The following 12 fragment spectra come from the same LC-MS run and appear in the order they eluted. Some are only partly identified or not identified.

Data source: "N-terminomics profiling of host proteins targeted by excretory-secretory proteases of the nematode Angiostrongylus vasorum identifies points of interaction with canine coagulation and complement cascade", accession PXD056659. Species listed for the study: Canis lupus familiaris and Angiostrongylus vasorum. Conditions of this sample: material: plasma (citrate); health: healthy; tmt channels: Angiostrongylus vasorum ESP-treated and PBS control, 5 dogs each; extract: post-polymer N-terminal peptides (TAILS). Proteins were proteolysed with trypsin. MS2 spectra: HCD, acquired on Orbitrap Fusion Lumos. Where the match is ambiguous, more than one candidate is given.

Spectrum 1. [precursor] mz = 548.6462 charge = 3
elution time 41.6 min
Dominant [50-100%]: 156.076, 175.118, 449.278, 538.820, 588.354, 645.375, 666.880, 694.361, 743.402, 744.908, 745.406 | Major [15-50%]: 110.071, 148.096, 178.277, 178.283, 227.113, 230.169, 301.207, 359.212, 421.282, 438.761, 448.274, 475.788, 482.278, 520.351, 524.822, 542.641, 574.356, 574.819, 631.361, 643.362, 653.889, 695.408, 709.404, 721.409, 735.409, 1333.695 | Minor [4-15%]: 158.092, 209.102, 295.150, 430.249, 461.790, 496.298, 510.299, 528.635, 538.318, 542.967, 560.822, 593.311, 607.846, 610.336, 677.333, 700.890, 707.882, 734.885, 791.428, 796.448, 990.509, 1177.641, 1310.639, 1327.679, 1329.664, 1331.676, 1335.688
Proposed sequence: (tmt)-EAYK(tmt)S(-h2o)EIAHR, 0.85 / (tmt)-EAYK(tmt)SE(-h2o)IAHR, 0.05
The peaks do not settle the modification site.
Modifications: a TMT 6/10/11-plex tag on the N-terminus, a TMT 6/10/11-plex tag on K4 and dehydration on S5
Calculated mass: 1642.9197 Da
Precursor error: -1.8 ppm
Matched intensity: 32%
Precursor neutral mass: 1642.917 Da
Residues the ladder does not order: none
Fragment ions (best match):
110.07,immonium H
158.09,y1-NH3
175.12,y1
230.17,whole tag
295.15,y2-NH3
359.21,b1
430.25,b2
475.79,b4²⁺
496.30,y4
510.30,b5²⁺
542.64,precursor-H2O³⁺
542.97,precursor-NH3³⁺
574.82,b6²⁺
593.31,b3
607.85,y8²⁺
631.36,b7²⁺
643.36,y9²⁺
666.88,b8²⁺
677.33,y6-NH3
694.36,y6
735.41,b9²⁺

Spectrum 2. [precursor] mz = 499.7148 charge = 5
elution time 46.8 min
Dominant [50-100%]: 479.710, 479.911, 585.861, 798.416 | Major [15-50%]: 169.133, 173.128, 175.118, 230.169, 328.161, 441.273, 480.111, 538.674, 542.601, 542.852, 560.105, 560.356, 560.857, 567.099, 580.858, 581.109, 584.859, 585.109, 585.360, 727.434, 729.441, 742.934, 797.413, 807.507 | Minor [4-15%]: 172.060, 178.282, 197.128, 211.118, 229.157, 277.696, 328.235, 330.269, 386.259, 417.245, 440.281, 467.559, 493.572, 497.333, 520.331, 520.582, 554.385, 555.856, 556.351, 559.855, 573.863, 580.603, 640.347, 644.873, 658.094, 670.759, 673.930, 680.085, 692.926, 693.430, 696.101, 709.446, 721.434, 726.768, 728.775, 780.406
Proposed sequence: (tmt)-ARPVK(succ)PVASQK(tmt)K(tmt)LER, 0.35
Precursor neutral mass: 2493.538 Da
Fragment ions:
175.12,y1
229.16,b2²⁺
230.17,whole tag
417.25,y3
440.28,b2-NH3
441.27,b5²⁺
538.67,y10³⁺
673.93,y7²⁺
680.09,y13³⁺
709.45,y8²⁺
807.51,y10²⁺

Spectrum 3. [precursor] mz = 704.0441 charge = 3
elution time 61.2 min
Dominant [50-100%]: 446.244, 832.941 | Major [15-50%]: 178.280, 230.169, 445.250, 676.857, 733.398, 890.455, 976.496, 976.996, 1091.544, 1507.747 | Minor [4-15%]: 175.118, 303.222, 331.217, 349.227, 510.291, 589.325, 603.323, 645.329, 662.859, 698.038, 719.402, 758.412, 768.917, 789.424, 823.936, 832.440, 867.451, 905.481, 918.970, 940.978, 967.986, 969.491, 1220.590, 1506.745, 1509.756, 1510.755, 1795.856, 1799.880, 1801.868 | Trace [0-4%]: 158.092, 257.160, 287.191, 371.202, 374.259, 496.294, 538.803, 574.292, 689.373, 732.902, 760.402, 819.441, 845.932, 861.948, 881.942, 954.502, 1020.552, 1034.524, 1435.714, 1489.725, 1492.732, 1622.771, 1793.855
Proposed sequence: (tmt)-TN(deam)SK(tmt)EGEFIAEGGGVR, 0.99
Modifications: a TMT 6/10/11-plex tag on the N-terminus, deamidation on N2 and a TMT 6/10/11-plex tag on K4
Calculated mass: 2109.1108 Da
Precursor error: -0.2 ppm
Matched intensity: 63%
Precursor neutral mass: 2109.110 Da
Residues the ladder does not order: none
Fragment ions:
158.09,y1-NH3
175.12,y1
230.17,whole tag
257.16,y2-NH3
303.22,a1
331.22,b1
371.20,y4-NH3
445.25,y5
446.24,b2
510.29,b5²⁺
538.80,b6²⁺
574.29,y6
603.32,b7²⁺
645.33,y7
676.86,b8²⁺
698.04,precursor-H2O³⁺
733.40,b9²⁺
758.41,y8
760.40,b10-NH3²⁺
768.92,b10²⁺
789.42,y13²⁺
823.94,y14-H2O²⁺
832.94,y14²⁺
861.95,b12²⁺
881.94,b13-NH3²⁺
890.46,b13²⁺
905.48,y9
918.97,b14²⁺
1034.52,y10
1091.54,y11
1220.59,y12

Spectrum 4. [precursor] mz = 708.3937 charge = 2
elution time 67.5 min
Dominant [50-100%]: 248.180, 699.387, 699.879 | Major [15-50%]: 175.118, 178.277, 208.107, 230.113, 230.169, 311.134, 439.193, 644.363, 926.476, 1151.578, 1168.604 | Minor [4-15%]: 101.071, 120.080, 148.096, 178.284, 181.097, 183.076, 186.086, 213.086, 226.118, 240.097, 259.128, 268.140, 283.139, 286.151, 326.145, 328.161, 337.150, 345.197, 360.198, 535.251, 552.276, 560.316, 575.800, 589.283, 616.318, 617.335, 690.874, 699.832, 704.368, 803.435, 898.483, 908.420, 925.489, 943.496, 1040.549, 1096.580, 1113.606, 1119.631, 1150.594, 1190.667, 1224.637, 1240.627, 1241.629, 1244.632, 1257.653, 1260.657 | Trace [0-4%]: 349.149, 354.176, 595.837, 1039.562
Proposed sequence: (tmt)-QPASVSGSLGQR, 0.99
Modifications: a TMT 6/10/11-plex tag on the N-terminus
Calculated mass: 1414.7731 Da
Precursor error: -0.2 ppm
Matched intensity: 36%
Precursor neutral mass: 1414.773 Da
Residues the ladder does not order: Q1-S4
Fragment ions:
101.07,immonium Q
175.12,y1
230.17,whole tag
286.15,y2-NH3
360.20,y3
560.32,y5
617.34,y6
699.39,precursor-H2O²⁺
699.88,precursor-NH3²⁺
704.37,y7
803.44,y8
925.49,b8-H2O
926.48,b8-NH3
943.50,b8
1039.56,b9-NH3
1040.55,y11-H2O
1096.58,b10-NH3
1113.61,b10
1224.64,b11-NH3

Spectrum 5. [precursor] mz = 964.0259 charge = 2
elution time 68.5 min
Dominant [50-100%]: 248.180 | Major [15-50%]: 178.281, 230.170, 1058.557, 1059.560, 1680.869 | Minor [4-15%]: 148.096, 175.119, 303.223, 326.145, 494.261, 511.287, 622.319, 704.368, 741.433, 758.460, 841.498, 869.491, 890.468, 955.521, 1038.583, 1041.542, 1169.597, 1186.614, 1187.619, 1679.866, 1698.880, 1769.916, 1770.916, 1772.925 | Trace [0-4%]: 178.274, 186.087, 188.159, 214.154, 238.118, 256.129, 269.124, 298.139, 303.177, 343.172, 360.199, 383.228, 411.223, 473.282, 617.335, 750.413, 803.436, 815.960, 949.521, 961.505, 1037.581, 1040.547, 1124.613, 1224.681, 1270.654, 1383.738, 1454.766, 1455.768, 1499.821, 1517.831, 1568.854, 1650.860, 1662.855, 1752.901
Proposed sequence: unknown
Precursor neutral mass: 1926.037 Da

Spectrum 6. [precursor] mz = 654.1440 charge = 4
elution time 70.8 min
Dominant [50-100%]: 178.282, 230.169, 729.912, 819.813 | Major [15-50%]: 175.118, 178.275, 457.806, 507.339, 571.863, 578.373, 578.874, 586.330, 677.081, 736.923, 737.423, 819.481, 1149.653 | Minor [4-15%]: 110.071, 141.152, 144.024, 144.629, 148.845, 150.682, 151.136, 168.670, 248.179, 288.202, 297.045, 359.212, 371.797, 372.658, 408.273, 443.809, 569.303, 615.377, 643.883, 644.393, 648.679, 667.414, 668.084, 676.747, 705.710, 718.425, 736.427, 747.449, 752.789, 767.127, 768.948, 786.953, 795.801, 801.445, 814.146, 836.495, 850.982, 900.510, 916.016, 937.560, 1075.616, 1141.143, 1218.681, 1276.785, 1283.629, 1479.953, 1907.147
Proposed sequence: (tmt)-EVK(tmt)VVESGGDLVK(tmt)PGGSLR, 0.75
Precursor neutral mass: 2612.547 Da
Fragment ions:
175.12,y1
230.17,whole tag
288.20,y2
359.21,b1
408.27,b3²⁺
457.81,b4²⁺
507.34,b5²⁺
569.30,y6-NH3
571.86,b6²⁺
578.37,y9²⁺
586.33,y6
615.38,b7²⁺
643.88,b8²⁺
676.75,b13³⁺
729.91,b10²⁺
736.43,y13²⁺

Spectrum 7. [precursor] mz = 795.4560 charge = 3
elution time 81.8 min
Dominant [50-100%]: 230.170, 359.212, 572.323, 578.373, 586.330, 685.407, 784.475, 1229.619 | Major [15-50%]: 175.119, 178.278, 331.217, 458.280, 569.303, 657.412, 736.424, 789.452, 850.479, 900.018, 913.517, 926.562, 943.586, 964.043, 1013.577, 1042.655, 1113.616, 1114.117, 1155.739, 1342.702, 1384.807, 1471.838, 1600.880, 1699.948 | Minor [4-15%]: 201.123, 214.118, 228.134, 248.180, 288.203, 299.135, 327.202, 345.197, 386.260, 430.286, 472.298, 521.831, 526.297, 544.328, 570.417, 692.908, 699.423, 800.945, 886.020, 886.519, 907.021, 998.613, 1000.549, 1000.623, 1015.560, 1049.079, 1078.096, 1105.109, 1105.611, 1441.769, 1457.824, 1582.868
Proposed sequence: (tmt)-EVNLVESGGDLVK(tmt)PGGSLR, 0.75
Precursor neutral mass: 2383.346 Da
Fragment ions:
175.12,y1
201.12,internal-SL
214.12,internal-VN
228.13,internal-NL
230.17,whole tag
288.20,y2
299.14,internal-PGGS
327.20,internal-VNL
331.22,a1
359.21,b1
430.29,a2
458.28,b2
472.30,y7²⁺
521.83,y8²⁺
544.33,a3
569.30,y6-NH3
570.42,internal-LVK(tmt)
572.32,b3
578.37,y9²⁺
586.33,y6
657.41,a4
685.41,b4
692.91,y12²⁺
736.42,y13²⁺
784.48,b5
789.45,precursor-H2O³⁺
800.95,y14²⁺
850.48,y15²⁺
900.02,b13²⁺
907.02,y16²⁺
913.52,b6
926.56,y7-NH3
943.59,y7
964.04,y17²⁺
1000.55,b7
1013.58,y18²⁺
1042.66,y8
1049.08,b17²⁺
1155.74,y9
1229.62,b10
1342.70,b11
1384.81,y12
1441.77,b12
1471.84,y13
1582.87,y14-H2O
1600.88,y14
1699.95,y15

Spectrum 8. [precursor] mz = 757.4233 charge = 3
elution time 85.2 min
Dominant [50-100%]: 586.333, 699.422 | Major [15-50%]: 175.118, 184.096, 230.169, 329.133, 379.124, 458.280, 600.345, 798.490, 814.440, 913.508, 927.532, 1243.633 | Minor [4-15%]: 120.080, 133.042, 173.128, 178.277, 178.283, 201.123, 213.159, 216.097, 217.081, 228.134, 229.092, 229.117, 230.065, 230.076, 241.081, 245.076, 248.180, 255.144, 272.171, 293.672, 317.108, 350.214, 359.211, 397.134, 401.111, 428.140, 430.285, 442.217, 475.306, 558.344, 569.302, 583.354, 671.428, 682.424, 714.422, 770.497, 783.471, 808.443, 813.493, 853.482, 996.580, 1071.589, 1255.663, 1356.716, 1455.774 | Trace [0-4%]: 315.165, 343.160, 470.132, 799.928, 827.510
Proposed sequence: unassigned
Precursor neutral mass: 2269.248 Da

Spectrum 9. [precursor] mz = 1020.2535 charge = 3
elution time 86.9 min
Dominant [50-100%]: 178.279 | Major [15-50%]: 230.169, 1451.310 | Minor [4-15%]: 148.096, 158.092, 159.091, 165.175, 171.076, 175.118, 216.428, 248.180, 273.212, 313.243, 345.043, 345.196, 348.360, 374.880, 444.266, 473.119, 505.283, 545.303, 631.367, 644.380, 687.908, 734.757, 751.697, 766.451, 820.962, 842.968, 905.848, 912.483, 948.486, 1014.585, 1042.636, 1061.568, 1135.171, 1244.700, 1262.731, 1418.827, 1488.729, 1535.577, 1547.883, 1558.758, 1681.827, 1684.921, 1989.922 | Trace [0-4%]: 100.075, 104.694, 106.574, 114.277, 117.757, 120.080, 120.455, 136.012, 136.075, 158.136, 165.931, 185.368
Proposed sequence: (tmt)-N(deam)VNFQK(tmt)AIHEK(tmt)LGQYASPVAR, 0.90
Modifications: a TMT 6/10/11-plex tag on the N-terminus, deamidation on N1, a TMT 6/10/11-plex tag on K6 and a TMT 6/10/11-plex tag on K11
Calculated mass: 3057.7332 Da
Precursor error: +1.8 ppm
Matched intensity: 33%
Precursor neutral mass: 3057.739 Da
Residues the ladder does not order: N3-A7, G13-A20
Fragment ions:
120.08,immonium F
136.08,immonium Y
158.09,y1-NH3
175.12,y1
230.17,whole tag
345.20,b1
444.27,b2
631.37,b7²⁺
687.91,b8²⁺
820.96,b10²⁺
842.97,y13²⁺
948.49,y9
1061.57,y10
1244.70,b7-NH3
1418.83,y11
1547.88,y12
1684.92,y13

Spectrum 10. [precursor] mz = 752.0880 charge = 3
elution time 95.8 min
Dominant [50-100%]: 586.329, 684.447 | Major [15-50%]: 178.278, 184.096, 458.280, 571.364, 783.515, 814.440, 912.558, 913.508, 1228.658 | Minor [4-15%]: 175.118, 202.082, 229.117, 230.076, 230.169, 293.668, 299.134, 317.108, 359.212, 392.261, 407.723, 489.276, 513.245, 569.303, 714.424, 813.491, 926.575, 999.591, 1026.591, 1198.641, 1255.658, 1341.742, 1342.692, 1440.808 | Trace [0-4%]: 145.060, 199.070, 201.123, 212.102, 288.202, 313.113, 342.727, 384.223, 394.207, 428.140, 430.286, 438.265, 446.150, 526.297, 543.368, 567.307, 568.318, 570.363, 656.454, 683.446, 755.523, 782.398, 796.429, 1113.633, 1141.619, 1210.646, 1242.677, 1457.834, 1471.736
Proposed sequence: (tmt)-ENLK(succ)VLSVK(tmt)FDDMR isolated at M+2, 0.90
Modifications: a TMT 6/10/11-plex tag on the N-terminus, succinylation on K4 and a TMT 6/10/11-plex tag on K9
Calculated mass: 2251.2288 Da
Matched intensity: 31%
Precursor neutral mass: 2253.242 Da (M+2 peak)
Residues the ladder does not order: N2-L3, V8-M13
Fragment ions:
175.12,y1
230.17,whole tag
359.21,b1
407.72,b4²⁺
568.32,b3-H2O
569.30,b3-NH3
586.33,b3
796.43,b4-H2O
814.44,b4
913.51,b5
1026.59,b6
1113.63,b7

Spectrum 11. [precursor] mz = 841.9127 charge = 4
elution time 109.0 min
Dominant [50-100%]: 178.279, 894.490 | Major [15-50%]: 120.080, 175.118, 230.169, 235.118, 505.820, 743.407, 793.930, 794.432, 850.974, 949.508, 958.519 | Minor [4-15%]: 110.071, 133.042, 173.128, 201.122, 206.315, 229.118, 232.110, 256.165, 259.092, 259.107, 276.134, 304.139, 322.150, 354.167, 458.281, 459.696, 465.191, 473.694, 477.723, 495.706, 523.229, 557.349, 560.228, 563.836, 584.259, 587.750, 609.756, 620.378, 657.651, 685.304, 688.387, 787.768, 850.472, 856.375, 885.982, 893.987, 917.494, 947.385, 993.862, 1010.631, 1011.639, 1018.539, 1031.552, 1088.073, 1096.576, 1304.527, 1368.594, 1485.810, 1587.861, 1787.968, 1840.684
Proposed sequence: SPHPHETC(cam)VEEFQSLTSC(cam)LDFK(tmt)AFLR, 0.90
Modifications: carbamidomethylation on C8, carbamidomethylation on C18 and a TMT 6/10/11-plex tag on K22
Calculated mass: 3363.6219 Da
Precursor error: -0.1 ppm
Matched intensity: 35%
Precursor neutral mass: 3363.622 Da
Residues the ladder does not order: S1-H3, P4-E6, T7-C8, F12-Q13, S17-D20, F21-L25
Fragment ions:
110.07,immonium H
120.08,immonium F
133.04,immonium C(cam)
175.12,y1
230.17,whole tag
304.14,b3-H2O
322.15,b3
473.69,b8²⁺
505.82,y6²⁺
523.23,b9²⁺
587.75,b10²⁺
685.30,b6
743.41,y10²⁺
793.93,y11²⁺
850.47,y12²⁺
850.97,y12²⁺ M+1
893.99,y13²⁺
949.51,y14-NH3²⁺
1010.63,y6
1031.55,y15²⁺
1485.81,y10

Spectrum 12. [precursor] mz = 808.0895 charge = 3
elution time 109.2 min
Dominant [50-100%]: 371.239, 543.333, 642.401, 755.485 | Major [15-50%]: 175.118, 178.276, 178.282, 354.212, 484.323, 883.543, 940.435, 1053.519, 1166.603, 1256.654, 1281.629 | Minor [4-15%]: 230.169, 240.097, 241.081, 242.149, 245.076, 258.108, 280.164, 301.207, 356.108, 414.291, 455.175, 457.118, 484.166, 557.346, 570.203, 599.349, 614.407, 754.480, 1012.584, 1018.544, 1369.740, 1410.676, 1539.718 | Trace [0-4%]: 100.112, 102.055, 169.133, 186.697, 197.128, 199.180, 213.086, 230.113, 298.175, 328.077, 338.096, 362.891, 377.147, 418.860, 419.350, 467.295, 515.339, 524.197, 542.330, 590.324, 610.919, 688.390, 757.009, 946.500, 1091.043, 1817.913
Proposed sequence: (tmt)-ALEVLQEEDLID(-h2o)EDDIPVR, 0.35 / (tmt)-ALEVLQEEDLIDED(-h2o)DIPVR, 0.35 / (tmt)-ALEVLQEEDLIDE(-h2o)DDIPVR, 0.20
The peaks do not settle the modification site.
Precursor neutral mass: 2421.247 Da
Fragment ions (best match):
102.06,immonium E
169.13,internal-PV-CO
175.12,y1
197.13,internal-PV
230.11,internal-QE-CO
230.17,whole tag
240.10,internal-QE-H2O
242.15,internal-LQ
245.08,internal-ED
258.11,internal-QE
301.21,b1
354.21,y3-NH3
371.24,y3
414.29,b2
455.18,internal-ID(-h2o)ED
457.12,internal-D(-h2o)EDD
467.30,y4-NH3
484.32,y4
515.34,a3
543.33,b3
599.35,y5
614.41,a4
642.40,b4
755.49,b5
883.54,b6
940.44,y8
1012.58,b7
1053.52,y9
1166.60,y10
1256.65,b9
1281.63,y11
1369.74,b10
1410.68,y12
1539.72,y13